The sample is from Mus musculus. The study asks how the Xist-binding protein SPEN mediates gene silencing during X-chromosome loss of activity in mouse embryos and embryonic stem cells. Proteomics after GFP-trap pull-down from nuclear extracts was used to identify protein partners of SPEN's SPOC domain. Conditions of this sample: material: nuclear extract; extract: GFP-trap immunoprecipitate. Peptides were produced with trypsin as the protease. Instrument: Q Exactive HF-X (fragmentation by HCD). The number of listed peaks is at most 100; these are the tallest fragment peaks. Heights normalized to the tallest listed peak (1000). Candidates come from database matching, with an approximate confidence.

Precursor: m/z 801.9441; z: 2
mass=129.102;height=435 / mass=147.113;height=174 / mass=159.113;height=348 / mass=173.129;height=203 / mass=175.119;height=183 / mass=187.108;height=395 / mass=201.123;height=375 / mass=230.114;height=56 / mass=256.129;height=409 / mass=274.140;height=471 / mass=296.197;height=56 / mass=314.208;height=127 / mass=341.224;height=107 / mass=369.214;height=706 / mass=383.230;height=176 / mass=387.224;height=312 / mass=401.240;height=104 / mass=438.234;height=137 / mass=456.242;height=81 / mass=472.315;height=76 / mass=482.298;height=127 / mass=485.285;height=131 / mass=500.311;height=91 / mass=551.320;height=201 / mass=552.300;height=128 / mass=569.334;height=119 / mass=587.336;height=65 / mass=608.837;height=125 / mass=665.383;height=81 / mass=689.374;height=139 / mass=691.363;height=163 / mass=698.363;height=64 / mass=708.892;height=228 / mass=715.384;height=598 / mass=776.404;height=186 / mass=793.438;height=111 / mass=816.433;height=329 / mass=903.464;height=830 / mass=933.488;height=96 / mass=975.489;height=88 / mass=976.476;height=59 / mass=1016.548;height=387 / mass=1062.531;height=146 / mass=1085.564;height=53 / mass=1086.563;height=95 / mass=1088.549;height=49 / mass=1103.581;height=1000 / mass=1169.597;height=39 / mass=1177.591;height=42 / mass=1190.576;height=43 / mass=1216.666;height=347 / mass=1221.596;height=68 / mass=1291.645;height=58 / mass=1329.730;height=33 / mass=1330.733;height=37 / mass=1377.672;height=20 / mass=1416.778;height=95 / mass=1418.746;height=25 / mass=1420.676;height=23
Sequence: SVSLLSLSTPNSNRK - almost certain
Mods: none; Cleavages seen: 9 of 14; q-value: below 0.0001; Protein: Protein ECT2 (Ect2, Q07139); Species: Mus musculus; Neutral mass: 1601.874 Da; Order not fixed by the main ion series: S1-V2, P10-R14
Interpreted peaks: 147.113 [y1] | 715.384 [y6] | 816.433 [y7] | 903.464 [y8] | 1016.548 [y9] | 1103.581 [y10] | 552.300 [y10(2+)] | 1216.666 [y11] | 608.837 [y11(2+)] | 665.383 [y12(2+)] | 1416.778 [y13] | 708.892 [y13(2+)] | 187.108 [b2] | 274.140 [b3] | 387.224 [b4] | 500.311 [b5] | 587.336 [b6] | 129.102 [y1-18] | 698.363 [y6-17] | 1085.564 [y10-18] | 1086.563 [y10-17] | 256.129 [b3-18] | 369.214 [b4-18] | 482.298 [b5-18] | 569.334 [b6-18] | 1169.597 [b12-17] | 159.113 [a2] | 472.315 [a5] | 793.438 [precursor-17(2+)] | 173.129 [internal SL-28] | 201.123 [internal SL] | 296.197 [internal SLL-18] | 314.208 [internal SLL] | 401.240 [internal SLLS]